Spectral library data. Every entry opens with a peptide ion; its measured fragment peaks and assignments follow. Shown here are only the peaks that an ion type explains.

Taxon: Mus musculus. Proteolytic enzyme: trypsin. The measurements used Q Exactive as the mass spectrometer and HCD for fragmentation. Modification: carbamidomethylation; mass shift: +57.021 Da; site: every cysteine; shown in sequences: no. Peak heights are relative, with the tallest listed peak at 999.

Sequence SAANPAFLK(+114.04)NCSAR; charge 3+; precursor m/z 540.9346
[120.081]=446 "immonium F"
[131.081]=999 "a2"
[141.066]=59 "b2-H2O"
[158.092]=77 "y1-NH3"
[159.076]=829 "b2"
[175.119]=242 "y1"
[212.103]=81 "b3-H2O"
[230.114]=205 "b3"
[246.158]=81 "y2"
[316.164]=240 "y3-NH3"
[333.187]=72 "y3"
[493.217]=80 "y4"
[555.278]=97 "y8^2"
[590.802]=68 "y9^2"
[607.262]=537 "y5"
[639.324]=763 "y10^2"
[849.401]=337 "y6"
[962.477]=245 "y7"
[1109.544]=473 "y8"
Match probability: 0.99

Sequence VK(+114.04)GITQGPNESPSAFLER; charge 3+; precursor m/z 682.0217
[175.118]=200 "y1"
[212.102]=80 "int(PN)"
[269.124]=60 "int(GPN)"
[304.161]=58 "y2"
[342.216]=56 "b2"
[398.165]=53 "int(GPNE)"
[410.221]=232 "y7^2"
[413.247]=58 "int(K(+114.04)GI)"
[417.245]=62 "y3"
[512.314]=51 "b4"
[635.355]=58 "y5"
[722.382]=82 "y6"
[741.420]=90 "b6"
[798.448]=86 "b7"
[819.434]=999 "y7"
[906.464]=338 "y8"
[1035.512]=256 "y9"
Match probability: 0.99

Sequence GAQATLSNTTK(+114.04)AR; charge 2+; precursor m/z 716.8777
[101.071]=575 "a2"
[129.066]=214 "b2"
[200.102]=86 "int(AQ)"
[246.155]=78 "y2"
[257.124]=506 "b3"
[328.157]=58 "b4"
[411.196]=69 "b5-H2O"
[429.207]=73 "b5"
[589.340]=107 "y4"
[643.840]=70 "y11-H2O^2"
[644.338]=89 "y11-NH3^2"
[690.388]=87 "y5"
[804.426]=284 "y6"
[874.430]=77 "y7-NH3"
[891.463]=999 "y7"
[1004.549]=430 "y8"
[1105.599]=584 "y9"
[1176.632]=360 "y10"
Match probability: 0.99